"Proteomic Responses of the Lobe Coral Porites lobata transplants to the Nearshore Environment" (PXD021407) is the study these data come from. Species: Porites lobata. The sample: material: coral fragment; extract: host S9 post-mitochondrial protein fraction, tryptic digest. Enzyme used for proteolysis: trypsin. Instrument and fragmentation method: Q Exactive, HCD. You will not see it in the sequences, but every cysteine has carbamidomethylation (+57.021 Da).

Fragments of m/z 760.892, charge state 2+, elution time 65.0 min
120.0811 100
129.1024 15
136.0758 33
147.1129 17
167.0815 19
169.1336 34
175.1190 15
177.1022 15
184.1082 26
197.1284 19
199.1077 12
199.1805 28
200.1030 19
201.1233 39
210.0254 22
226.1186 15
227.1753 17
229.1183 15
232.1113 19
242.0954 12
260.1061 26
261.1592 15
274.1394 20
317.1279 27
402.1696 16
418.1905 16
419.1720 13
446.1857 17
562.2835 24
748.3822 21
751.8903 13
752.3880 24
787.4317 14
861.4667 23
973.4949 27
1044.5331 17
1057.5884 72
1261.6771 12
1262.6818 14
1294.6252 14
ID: QMGFPVLSVSAEQK
Confidence: 99%
PTMs: none
Monoisotopic mass: 1519.7705 Da
Share of listed intensity explained: 60%
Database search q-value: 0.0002
Ions assigned: 120.0811 (immonium F), 129.1024 (y1-H2O), 147.1129 (y1), 169.1336 (int(PV-CO)), 197.1284 (int(PV)), 201.1233 (int(LS)), 232.1113 (a2), 242.0954 (b2-H2O), 260.1061 (b2), 274.1394 (int(SVS)), 317.1279 (b3), 446.1857 (b4-H2O), 562.2835 (y5), 748.3822 (y7), 751.8903 (prec-H2O²⁺), 752.3880 (prec-H2O²⁺+i), 861.4667 (y8), 1057.5884 (y10), 1261.6771 (y12), 1262.6818 (y12+i)